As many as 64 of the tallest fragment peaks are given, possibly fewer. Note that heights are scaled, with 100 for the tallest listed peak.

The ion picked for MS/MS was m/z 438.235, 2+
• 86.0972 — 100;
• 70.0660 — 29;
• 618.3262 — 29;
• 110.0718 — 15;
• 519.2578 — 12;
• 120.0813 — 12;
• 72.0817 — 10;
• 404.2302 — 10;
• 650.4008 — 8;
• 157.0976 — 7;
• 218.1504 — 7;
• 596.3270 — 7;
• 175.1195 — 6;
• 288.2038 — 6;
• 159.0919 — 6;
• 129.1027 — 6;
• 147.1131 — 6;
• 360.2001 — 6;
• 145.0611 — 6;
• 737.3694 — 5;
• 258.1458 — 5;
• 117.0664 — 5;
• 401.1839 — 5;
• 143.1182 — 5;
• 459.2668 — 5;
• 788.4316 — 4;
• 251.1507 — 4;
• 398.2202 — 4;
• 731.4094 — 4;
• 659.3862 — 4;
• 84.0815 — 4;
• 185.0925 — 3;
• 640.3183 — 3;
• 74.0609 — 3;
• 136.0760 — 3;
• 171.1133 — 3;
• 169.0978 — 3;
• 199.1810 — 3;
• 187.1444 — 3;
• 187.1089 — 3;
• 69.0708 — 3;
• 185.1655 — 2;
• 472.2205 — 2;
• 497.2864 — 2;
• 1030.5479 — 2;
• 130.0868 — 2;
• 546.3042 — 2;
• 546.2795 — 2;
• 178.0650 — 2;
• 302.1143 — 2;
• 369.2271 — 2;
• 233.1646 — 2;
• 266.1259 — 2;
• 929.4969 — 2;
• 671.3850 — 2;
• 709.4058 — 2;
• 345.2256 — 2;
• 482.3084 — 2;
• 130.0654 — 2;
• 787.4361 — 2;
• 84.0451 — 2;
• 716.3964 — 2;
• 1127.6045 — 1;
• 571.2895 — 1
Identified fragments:
  147.11 y1 +K
  218.15 y2 +A
  404.23 y3 +W
  519.26 y4 +D
  618.33 y5 +V
  731.41 y6 +I
  788.43 y7 +G
  145.06 b2 +SG
  258.15 b3 +I
  129.10 y1-H2O
  130.09 y1-NH3
  117.07 a2
  143.12 GI-CO internal
  171.11 GI internal
  302.11 DW internal
  401.18 VDW internal
  472.22 VDWA internal
  72.08 V immonium
  84.08 K-NH3 immonium
  86.10 L/I immonium
  159.09 W immonium
Call: SGIVDWAK, probability 99%
PTMs: none | Monoisotopic mass: 874.4549 Da | Backbone bonds with an ion: 7 of 7 | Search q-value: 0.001 | Precursor neutral mass: 874.455 Da | Order taken from the database: none

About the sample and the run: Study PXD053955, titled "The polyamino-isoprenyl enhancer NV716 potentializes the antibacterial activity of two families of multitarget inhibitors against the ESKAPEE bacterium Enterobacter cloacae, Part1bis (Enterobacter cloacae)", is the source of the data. The sample is from Enterobacter cloacae. Sample details: strain: ATCC 23355; material: cell lysate; extract: streptavidin enrichment of click-labelled proteins. Peptides were generated by digestion with trypsin. MS used: Q Exactive Plus. Fragment peaks have been charge-reduced to 1+ wherever their charge could be determined.